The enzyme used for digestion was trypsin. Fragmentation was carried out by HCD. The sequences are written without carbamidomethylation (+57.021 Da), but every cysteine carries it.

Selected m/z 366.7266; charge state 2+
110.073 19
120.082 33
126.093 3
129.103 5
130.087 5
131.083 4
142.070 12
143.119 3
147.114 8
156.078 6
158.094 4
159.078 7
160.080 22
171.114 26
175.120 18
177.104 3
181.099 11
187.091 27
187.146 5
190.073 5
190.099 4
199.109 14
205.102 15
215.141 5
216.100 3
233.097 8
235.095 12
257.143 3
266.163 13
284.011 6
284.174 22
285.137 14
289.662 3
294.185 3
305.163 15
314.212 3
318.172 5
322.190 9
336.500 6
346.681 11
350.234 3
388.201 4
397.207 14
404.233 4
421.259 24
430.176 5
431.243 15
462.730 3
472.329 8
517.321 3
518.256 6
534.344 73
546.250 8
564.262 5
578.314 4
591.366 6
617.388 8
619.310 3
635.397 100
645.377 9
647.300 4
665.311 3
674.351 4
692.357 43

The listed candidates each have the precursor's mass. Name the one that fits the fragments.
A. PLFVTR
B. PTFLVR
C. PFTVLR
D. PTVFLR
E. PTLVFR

E
b and y ions matched in the spectrum: 2 for A, 4 for B, 2 for C, 4 for D and 6 for E.

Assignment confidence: high, 99%
Peak assignments: immonium F at 120.08; y1-NH3+ at 158.09; a2+ at 171.11; y1+ at 175.12; b2-H2O+ at 181.10; TL-CO internal at 187.15; b2+ at 199.11; TL internal at 215.14; b3-H2O+ at 294.19; y2-NH3+ at 305.16; TLV internal at 314.21; y2+ at 322.19; y3-NH3+ at 404.23; y3+ at 421.26; y4-NH3+ at 517.32; y4+ at 534.34; y5-H2O+ at 617.39; y5+ at 635.40